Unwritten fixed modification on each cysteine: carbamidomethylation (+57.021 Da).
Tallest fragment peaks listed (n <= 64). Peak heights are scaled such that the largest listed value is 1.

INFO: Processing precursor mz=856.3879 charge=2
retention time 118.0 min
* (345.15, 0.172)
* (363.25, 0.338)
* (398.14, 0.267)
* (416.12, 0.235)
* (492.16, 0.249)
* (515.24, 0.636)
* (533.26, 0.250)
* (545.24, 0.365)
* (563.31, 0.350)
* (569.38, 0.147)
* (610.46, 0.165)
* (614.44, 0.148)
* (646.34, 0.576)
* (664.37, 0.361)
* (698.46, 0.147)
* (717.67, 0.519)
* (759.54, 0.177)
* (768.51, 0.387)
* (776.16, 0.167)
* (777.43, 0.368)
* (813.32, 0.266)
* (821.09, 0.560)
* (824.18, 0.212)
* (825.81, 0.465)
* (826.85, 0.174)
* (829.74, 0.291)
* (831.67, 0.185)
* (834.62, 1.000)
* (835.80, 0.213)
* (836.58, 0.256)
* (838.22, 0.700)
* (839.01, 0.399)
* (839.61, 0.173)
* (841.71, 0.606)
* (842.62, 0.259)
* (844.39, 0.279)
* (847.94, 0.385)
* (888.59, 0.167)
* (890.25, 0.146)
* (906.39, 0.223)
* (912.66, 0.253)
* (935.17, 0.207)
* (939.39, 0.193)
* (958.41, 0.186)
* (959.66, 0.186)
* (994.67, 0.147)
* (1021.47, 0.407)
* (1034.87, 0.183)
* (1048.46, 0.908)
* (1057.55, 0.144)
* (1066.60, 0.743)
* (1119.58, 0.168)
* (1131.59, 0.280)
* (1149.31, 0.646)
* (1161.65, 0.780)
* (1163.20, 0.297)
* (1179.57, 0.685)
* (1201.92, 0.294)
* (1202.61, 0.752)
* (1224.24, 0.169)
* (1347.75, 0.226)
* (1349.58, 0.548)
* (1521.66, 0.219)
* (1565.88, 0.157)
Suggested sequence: [+43.0058]-DTSSVLCELTAEDTK
Estimated confidence: 90%
Modified residues: carbamylation on the N-terminus; Calculated monoisotopic mass: 1710.7618 Da; Matched intensity: 36%; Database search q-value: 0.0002; Source protein: Surfactin synthase subunit 2 (srfAB, Q04747); Protein positions: 3336-3350; Protein's organism: Bacillus subtilis; Precursor neutral mass: 1710.761 Da
Ion assignments:
* (345.15, 0.172) y3-H2O
* (363.25, 0.338) y3
* (398.14, 0.267) unknown
* (416.12, 0.235) b4-H2O
* (492.16, 0.249) y4
* (515.24, 0.636) b5-H2O
* (533.26, 0.250) b5
* (545.24, 0.365) unknown
* (563.31, 0.350) y5
* (569.38, 0.147) unknown
* (610.46, 0.165) unknown
* (614.44, 0.148) unknown
* (646.34, 0.576) b6
* (664.37, 0.361) y6
* (698.46, 0.147) unknown
* (717.67, 0.519) unknown
* (759.54, 0.177) unknown
* (768.51, 0.387) unknown
* (776.16, 0.167) unknown
* (777.43, 0.368) y7
* (813.32, 0.266) unknown
* (821.09, 0.560) unknown
* (824.18, 0.212) unknown
* (825.81, 0.465) unknown
* (826.85, 0.174) unknown
* (829.74, 0.291) unknown
* (831.67, 0.185) unknown
* (834.62, 1.000) unknown
* (835.80, 0.213) unknown
* (836.58, 0.256) unknown
* (838.22, 0.700) unknown
* (839.01, 0.399) unknown
* (839.61, 0.173) unknown
* (841.71, 0.606) unknown
* (842.62, 0.259) unknown
* (844.39, 0.279) unknown
* (847.94, 0.385) unknown
* (888.59, 0.167) unknown
* (890.25, 0.146) unknown
* (906.39, 0.223) y8
* (912.66, 0.253) unknown
* (935.17, 0.207) unknown
* (939.39, 0.193) unknown
* (958.41, 0.186) unknown
* (959.66, 0.186) unknown
* (994.67, 0.147) unknown
* (1021.47, 0.407) unknown
* (1034.87, 0.183) unknown
* (1048.46, 0.908) b9
* (1057.55, 0.144) unknown
* (1066.60, 0.743) y9
* (1119.58, 0.168) unknown
* (1131.59, 0.280) b10-H2O
* (1149.31, 0.646) unknown
* (1161.65, 0.780) unknown
* (1163.20, 0.297) unknown
* (1179.57, 0.685) y10
* (1201.92, 0.294) unknown
* (1202.61, 0.752) b11-H2O
* (1224.24, 0.169) unknown
* (1347.75, 0.226) y12-H2O
* (1349.58, 0.548) b12
* (1521.66, 0.219) unknown
* (1565.88, 0.157) unknown

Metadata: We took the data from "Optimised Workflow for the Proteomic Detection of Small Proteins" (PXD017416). The sample originates from Bacillus subtilis subsp. subtilis str. 168. Recorded for this sample: strain: 168 trp+; material: cells; extract: Lys-C digest; method: LTQ Orbitrap Elite, CID. MS2 fragmentation method: CID. MS2 resolution: low (0.5 m/z tolerance).